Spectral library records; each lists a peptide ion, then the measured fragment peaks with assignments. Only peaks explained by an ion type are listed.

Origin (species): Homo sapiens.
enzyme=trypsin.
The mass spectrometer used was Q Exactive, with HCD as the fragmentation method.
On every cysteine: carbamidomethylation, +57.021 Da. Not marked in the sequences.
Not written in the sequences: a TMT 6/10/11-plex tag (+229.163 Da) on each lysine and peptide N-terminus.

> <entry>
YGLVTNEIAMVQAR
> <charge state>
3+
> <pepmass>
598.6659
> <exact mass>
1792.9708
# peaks
[136.08,9] = imm Y
[158.09,17] = y1-NH3
[175.12,27] = y1
[203.08,9] = int AM
[216.10,28] = int TN
[226.08,14] = int NE-H2O
[230.17,73] = whole tag
[244.09,10] = int NE
[374.21,11] = y3
[450.25,34] = b2
[473.28,22] = y4
[535.34,22] = a3
[563.34,100] = b3
[604.32,27] = y5
[662.41,58] = b4
[675.36,83] = y6
[745.44,14] = b5-H2O
[763.46,20] = b5
[788.44,25] = y7
[877.50,19] = b6
[1006.54,23] = b7
$$$$
Est. probability: 99%

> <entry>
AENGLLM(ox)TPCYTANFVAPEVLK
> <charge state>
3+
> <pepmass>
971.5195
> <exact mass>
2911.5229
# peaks
[227.10,14] = int PE
[230.17,35] = whole tag
[258.09,9] = int PC
[301.21,8] = b1
[326.17,13] = int PEV
[376.28,55] = y1
[407.77,9] = y5^2
[430.25,12] = b2
[489.36,48] = y2
[544.29,8] = b3
[588.43,33] = y3
[601.31,25] = b4
[686.40,20] = a5
[714.40,62] = b5
[717.47,11] = y4
[814.52,100] = y5
[827.48,34] = b6
[885.56,50] = y6
[984.63,21] = y7
[1011.56,14] = b8-CH4SO
$$$$
Est. probability: 98%